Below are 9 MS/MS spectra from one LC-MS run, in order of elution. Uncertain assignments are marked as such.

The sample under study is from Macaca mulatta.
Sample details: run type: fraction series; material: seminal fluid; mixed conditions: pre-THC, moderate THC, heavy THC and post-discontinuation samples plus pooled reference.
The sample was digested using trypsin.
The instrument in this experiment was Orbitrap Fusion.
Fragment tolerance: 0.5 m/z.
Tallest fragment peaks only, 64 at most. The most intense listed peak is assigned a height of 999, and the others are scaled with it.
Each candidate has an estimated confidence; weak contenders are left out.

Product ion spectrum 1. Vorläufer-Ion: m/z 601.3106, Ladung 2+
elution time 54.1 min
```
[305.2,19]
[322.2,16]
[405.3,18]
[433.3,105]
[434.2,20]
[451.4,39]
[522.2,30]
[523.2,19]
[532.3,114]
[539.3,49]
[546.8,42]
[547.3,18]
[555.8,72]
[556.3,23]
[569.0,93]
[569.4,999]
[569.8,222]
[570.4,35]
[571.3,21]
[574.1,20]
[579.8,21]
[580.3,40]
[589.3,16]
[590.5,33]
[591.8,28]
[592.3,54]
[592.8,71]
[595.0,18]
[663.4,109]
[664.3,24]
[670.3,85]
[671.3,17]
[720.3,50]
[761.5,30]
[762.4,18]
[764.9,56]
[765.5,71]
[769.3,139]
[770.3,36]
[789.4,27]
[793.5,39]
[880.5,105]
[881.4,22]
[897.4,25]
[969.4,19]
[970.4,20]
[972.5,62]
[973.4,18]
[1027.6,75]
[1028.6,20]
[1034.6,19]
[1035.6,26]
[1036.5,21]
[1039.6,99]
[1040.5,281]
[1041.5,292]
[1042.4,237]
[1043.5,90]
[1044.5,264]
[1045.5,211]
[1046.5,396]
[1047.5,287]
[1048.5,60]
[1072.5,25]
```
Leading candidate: [TMTpro]-QVMGC[Carbamidomethyl]FR
Match probability: 0.90
Alternatives: none close
Mods: a TMTpro tag on the N-terminus and carbamidomethylation on C5; Chemical formula: C45[13C]7H85N13[15N]2O13S2; Calculated monoisotopic mass: 1200.6068 Da; Mass error: -0.1 ppm; Precursor neutral mass: 1200.607 Da; Residues the ladder does not order: none
Peak labels:
y2	322.2
b1	433.3
b1 iso1	434.2
y4-NH3	522.2
b2	532.3
y4	539.3
precursor-H2O(2+)	592.3
b3	663.4
b3 iso1	664.3
y5	670.3
y5 iso1	671.3
b4	720.3
y6	769.3
y6 iso1	770.3
b5	880.5
b5 iso1	881.4
b6	1027.6
b6 iso1	1028.6

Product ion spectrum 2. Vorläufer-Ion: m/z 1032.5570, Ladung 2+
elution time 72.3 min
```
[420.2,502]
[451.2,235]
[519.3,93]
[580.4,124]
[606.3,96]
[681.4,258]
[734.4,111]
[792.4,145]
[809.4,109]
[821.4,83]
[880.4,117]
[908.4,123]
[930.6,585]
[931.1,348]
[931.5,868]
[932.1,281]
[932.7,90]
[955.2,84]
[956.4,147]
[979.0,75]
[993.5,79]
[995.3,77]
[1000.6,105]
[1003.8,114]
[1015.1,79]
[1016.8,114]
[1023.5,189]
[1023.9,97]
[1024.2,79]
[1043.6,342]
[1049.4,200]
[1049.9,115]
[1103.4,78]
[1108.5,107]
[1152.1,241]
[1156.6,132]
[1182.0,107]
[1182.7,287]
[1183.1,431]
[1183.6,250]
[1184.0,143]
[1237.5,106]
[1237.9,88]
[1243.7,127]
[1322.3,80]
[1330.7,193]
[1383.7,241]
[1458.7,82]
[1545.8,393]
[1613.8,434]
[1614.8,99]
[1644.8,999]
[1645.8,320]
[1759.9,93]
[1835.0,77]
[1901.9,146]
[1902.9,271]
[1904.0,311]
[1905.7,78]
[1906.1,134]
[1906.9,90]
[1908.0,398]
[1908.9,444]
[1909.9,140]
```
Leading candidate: [TMTpro]-DVSQSSLSFQTEK[TMTpro]
Match probability: 0.99
Alternatives: none close
Mods: a TMTpro tag on the N-terminus and a TMTpro tag on K13; Chemical formula: C77[13C]14H148N18[15N]4O31; Calculated monoisotopic mass: 2063.1032 Da; Mass error: -1.8 ppm; Precursor neutral mass: 2063.099 Da; Residues the ladder does not order: none
Peak labels:
b1	420.2
y1	451.2
b2	519.3
y2	580.4
b3	606.3
y3	681.4
b4	734.4
y4-NH3	792.4
y4	809.4
b5	821.4
a6	880.4
b6	908.4
y5	956.4
a7	993.5
precursor-H2O(2+)	1023.5
y6	1043.6
b8	1108.5
y7	1156.6
y8	1243.7
y9	1330.7
b10	1383.7
y10	1458.7
y11	1545.8
b12	1613.8
b12 iso1	1614.8
y12	1644.8
y12 iso1	1645.8

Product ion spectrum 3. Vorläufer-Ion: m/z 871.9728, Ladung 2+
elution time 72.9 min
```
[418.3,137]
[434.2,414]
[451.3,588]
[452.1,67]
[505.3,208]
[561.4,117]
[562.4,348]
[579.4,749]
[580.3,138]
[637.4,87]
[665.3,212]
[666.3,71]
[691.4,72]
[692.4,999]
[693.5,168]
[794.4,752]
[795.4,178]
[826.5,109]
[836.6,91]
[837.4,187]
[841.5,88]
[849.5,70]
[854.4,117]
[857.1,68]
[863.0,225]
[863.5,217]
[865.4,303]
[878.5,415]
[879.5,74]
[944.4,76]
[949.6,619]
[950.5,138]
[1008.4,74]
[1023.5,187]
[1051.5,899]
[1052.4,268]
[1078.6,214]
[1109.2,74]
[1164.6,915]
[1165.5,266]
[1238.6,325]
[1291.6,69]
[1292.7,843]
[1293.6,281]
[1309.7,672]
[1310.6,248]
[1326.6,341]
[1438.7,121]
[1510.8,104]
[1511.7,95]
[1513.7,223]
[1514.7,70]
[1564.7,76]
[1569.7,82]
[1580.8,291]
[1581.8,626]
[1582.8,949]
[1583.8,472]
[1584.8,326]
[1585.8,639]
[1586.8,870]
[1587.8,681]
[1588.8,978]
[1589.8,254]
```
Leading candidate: [TMTpro]-EAC[Carbamidomethyl]EAWLQK[TMTpro]
Match probability: 0.99
Alternatives: none close
Mods: a TMTpro tag on the N-terminus, carbamidomethylation on C3 and a TMTpro tag on K9; Chemical formula: C65[13C]14H125N15[15N]4O22S; Calculated monoisotopic mass: 1741.9318 Da; Mass error: -0.5 ppm; Precursor neutral mass: 1741.931 Da; Residues the ladder does not order: none
Peak labels:
b1	434.2
y1	451.3
y1 iso1	452.1
b2	505.3
y2-H2O	561.4
y2-NH3	562.4
y2	579.4
y2 iso1	580.3
a3	637.4
b3	665.3
b3 iso1	666.3
y3	692.4
y3 iso1	693.5
b4	794.4
b4 iso1	795.4
a5	837.4
precursor-H2O(2+)	863.0
b5	865.4
y4	878.5
y4 iso1	879.5
y5	949.6
y5 iso1	950.5
a6	1023.5
b6	1051.5
b6 iso1	1052.4
y6	1078.6
b7	1164.6
b7 iso1	1165.5
y7	1238.6
y8-H2O	1291.6
b8	1292.7
b8 iso1	1293.6
y8	1309.7
y8 iso1	1310.6

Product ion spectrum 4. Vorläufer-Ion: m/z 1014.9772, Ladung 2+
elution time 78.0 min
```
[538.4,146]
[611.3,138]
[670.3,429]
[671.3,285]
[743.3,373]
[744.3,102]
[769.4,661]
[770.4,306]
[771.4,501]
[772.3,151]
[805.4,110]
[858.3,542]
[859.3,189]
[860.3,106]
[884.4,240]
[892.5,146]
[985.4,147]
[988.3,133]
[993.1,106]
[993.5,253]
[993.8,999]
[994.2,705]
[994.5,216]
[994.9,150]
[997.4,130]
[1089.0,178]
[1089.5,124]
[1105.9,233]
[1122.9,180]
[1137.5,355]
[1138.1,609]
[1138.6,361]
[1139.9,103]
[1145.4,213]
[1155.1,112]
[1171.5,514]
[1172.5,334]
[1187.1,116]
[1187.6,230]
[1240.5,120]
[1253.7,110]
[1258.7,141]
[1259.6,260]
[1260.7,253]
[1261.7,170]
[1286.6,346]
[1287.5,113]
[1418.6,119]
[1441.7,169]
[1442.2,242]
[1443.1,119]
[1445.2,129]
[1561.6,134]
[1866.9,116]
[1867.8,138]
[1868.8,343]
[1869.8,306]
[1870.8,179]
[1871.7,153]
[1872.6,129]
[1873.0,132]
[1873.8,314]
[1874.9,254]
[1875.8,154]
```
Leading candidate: [TMTpro]-YC[Carbamidomethyl]DDWTIC[Carbamidomethyl]C[Carbamidomethyl]K[TMTpro]
Match probability: 0.99
Alternatives: none close
Mods: a TMTpro tag on the N-terminus, carbamidomethylation on C2, carbamidomethylation on C8, carbamidomethylation on C9 and a TMTpro tag on K10; Chemical formula: C75[13C]14H135N17[15N]4O26S3; Calculated monoisotopic mass: 2027.9400 Da; Mass error: -0.1 ppm; Precursor neutral mass: 2027.940 Da; Residues the ladder does not order: C2-D3, C9-K10
Peak labels:
y2	611.3
b3	743.3
b3 iso1	744.3
y3	771.4
y3 iso1	772.3
b4	858.3
b4 iso1	859.3
y4	884.4
y5	985.4
b6	1145.4
y6	1171.5
y6 iso1	1172.5
b7-H2O	1240.5
y7	1286.6
y7 iso1	1287.5
b8	1418.6
y9	1561.6

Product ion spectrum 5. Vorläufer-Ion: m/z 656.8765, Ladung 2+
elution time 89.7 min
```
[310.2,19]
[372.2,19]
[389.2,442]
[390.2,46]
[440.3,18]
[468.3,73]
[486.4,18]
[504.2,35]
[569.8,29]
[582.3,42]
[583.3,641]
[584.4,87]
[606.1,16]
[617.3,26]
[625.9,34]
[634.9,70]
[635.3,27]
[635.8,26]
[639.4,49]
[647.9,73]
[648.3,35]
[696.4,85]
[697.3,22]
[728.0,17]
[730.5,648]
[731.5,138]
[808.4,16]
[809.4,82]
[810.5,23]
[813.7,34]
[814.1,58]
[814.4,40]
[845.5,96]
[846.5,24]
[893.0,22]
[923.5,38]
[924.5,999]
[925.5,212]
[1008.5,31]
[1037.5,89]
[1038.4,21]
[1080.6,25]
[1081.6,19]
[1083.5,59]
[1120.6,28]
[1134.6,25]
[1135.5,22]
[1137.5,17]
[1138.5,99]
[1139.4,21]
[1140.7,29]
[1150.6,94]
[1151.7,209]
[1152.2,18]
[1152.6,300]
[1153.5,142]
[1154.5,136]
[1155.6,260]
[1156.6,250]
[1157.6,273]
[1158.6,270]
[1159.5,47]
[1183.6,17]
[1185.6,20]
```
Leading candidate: [TMTpro]-YDLLDLTR
Match probability: 0.99
Alternatives: none close
Mods: a TMTpro tag on the N-terminus; Chemical formula: C53[13C]7H98N12[15N]2O18; Calculated monoisotopic mass: 1311.7359 Da; Mass error: +1.9 ppm; Precursor neutral mass: 1311.738 Da; Residues the ladder does not order: none
Peak labels:
y3	389.2
y3 iso1	390.2
a1	440.3
b1	468.3
y4	504.2
b2	583.3
b2 iso1	584.4
y5	617.3
precursor-H2O(2+)	647.9
b3	696.4
b3 iso1	697.3
y6	730.5
y6 iso1	731.5
b4	809.4
b4 iso1	810.5
y7	845.5
y7 iso1	846.5
b5	924.5
b5 iso1	925.5
b6	1037.5
b6 iso1	1038.4
b7-H2O	1120.6
b7	1138.5
b7 iso1	1139.4

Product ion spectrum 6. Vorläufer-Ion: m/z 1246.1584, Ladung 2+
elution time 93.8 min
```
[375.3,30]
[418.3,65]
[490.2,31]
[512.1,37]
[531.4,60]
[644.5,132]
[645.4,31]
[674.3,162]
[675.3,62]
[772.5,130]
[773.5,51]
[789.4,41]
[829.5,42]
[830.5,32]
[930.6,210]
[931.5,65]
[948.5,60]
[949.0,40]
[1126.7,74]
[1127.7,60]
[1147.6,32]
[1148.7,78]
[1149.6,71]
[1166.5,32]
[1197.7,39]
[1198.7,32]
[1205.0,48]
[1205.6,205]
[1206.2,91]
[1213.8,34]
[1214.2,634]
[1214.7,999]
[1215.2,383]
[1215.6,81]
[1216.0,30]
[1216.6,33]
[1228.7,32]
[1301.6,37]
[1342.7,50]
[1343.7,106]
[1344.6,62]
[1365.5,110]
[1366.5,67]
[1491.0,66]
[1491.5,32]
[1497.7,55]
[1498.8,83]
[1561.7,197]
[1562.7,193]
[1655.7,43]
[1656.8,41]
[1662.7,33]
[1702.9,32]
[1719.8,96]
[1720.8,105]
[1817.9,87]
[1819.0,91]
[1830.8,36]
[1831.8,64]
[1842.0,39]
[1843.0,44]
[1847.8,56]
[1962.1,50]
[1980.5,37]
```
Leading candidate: [TMTpro]-ILLQGTPVAQM[Oxidation]TEDAIDAER
Match probability: 0.99
Alternatives: none close
Mods: a TMTpro tag on the N-terminus and oxidation on M11; Chemical formula: C100[13C]7H180N26[15N]2O37S; Calculated monoisotopic mass: 2490.2960 Da; Mass error: +2.5 ppm; Precursor neutral mass: 2490.302 Da; Residues the ladder does not order: P7-V8, M11-E13, A15-I16, A18-R20
Peak labels:
y3	375.3
b1	418.3
y4	490.2
b2	531.4
b3	644.5
b3 iso1	645.4
y6	674.3
y6 iso1	675.3
b4	772.5
b4 iso1	773.5
y7	789.4
b5	829.5
b6	930.6
b6 iso1	931.5
b8	1126.7
b8 iso1	1127.7
y10	1166.5
b9	1197.7
b9 iso1	1198.7
y12	1365.5
y12 iso1	1366.5
y14	1561.7
y14 iso1	1562.7
y15	1662.7
b13	1702.9
y16	1719.8
y16 iso1	1720.8
b14	1817.9
b14 iso1	1819.0
y17-NH3	1830.8
y17	1847.8

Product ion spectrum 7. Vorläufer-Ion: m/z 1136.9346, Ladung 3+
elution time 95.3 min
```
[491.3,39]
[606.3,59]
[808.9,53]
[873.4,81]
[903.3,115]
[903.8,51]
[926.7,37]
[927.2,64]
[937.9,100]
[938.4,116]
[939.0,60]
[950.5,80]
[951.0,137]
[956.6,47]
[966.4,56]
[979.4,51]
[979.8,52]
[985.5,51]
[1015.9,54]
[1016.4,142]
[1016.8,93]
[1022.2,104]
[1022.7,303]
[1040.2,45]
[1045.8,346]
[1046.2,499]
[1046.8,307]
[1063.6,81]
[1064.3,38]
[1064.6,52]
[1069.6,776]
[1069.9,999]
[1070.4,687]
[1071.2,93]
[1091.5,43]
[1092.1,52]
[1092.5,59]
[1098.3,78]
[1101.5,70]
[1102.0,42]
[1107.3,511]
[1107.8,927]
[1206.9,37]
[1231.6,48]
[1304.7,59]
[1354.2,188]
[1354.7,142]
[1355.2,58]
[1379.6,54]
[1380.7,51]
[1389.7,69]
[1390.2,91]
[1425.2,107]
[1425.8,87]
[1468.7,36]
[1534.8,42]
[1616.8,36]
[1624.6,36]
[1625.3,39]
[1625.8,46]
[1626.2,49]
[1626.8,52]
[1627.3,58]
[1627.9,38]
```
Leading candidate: [TMTpro]-ADDK[TMTpro]EAC[Carbamidomethyl]FAEEGPK[TMTpro]FVAASQAALA
Match probability: 0.90
Alternatives: none close
Mods: a TMTpro tag on the N-terminus, a TMTpro tag on K4, carbamidomethylation on C7 and a TMTpro tag on K14; Chemical formula: C132[13C]21H241N31[15N]6O47S; Calculated monoisotopic mass: 3407.7853 Da; Mass error: -1.0 ppm; Precursor neutral mass: 3407.782 Da; Residues the ladder does not order: A1-D2, K4-A9, P13-F15
Peak labels:
b2	491.3
b3	606.3
b9(2+)	808.9
b10(2+)	873.4
b16(3+)	903.3
b11(2+)	938.4
b18(3+)	951.0
b12(2+)	966.4
b20-H2O(3+)	1016.4
b20(3+)	1022.7
b21(3+)	1046.2
b22(3+)	1069.9
b23(3+)	1107.3
b15(2+)	1304.7
b16(2+)	1354.2
b17(2+)	1390.2
b18(2+)	1425.2
b19(2+)	1468.7
y13	1534.8
b9	1616.8

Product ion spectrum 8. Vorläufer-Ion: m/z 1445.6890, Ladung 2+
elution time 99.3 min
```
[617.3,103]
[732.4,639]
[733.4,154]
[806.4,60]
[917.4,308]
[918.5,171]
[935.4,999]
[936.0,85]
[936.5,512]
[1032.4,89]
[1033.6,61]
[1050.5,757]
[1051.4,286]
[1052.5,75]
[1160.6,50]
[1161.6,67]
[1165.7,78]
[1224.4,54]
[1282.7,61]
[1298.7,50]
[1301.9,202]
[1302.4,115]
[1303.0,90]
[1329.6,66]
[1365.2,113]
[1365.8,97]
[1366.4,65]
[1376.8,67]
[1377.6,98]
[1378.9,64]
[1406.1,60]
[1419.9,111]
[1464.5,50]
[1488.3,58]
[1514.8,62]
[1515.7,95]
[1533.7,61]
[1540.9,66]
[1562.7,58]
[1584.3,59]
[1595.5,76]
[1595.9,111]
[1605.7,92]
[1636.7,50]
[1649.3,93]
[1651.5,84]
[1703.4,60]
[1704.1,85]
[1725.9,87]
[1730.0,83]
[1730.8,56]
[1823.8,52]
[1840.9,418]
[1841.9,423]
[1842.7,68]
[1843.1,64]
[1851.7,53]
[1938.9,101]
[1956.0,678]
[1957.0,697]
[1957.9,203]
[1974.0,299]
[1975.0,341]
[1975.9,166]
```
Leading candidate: [TMTpro]-NVVDGEPFTNWYDNGSNQVAFGR
Match probability: 0.65
Alternatives: [TMTpro]-NVVDGQPFTNWYDNGSNQVAFGR at M+1 (prob. 0.25)
Precursor neutral mass: 2889.363 Da
Peak labels (best match):
b3	617.3
b4	732.4
b4 iso1	733.4
y9-H2O	917.4
y9	935.4
y10-NH3	1032.4
b10	1377.6
b13-H2O	1823.8
b14-NH3	1938.9
b14	1956.0
b14 iso1	1957.0

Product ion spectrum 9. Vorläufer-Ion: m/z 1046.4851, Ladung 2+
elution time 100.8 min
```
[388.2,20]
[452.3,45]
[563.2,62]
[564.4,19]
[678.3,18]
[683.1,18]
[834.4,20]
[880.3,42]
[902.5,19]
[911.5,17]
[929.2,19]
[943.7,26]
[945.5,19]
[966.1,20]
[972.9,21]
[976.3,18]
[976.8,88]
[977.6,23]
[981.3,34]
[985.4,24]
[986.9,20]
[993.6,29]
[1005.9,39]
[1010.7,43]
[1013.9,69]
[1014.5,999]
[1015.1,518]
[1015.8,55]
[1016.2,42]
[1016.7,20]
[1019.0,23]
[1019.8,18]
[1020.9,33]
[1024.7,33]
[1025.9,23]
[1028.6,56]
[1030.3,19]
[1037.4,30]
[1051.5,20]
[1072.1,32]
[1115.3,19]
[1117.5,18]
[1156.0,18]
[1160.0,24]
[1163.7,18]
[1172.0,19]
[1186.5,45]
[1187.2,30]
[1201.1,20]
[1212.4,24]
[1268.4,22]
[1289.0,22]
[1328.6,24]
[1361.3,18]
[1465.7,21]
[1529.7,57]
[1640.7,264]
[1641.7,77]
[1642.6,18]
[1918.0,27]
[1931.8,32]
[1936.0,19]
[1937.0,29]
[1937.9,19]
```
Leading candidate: [TMTpro]-M[Oxidation]PNTFMAVAMDLC[Carbamidomethyl]DR
Match probability: 0.90
Alternatives: none close
Mods: a TMTpro tag on the N-terminus, oxidation on M1 and carbamidomethylation on C13; Chemical formula: C81[13C]7H143N21[15N]2O27S4; Calculated monoisotopic mass: 2090.9582 Da; Mass error: -1.2 ppm; Precursor neutral mass: 2090.956 Da; Residues the ladder does not order: P2-T4, M6-V8, A9-M10, L12-D14
Peak labels:
b1	452.3
y4	563.2
y4 iso1	564.4
y5	678.3
y7	880.3
b5	911.5
a6	1014.5
precursor-H2O(2+)	1037.4
y11	1328.6
b11	1529.7
y14	1640.7
y14 iso1	1641.7
b14	1918.0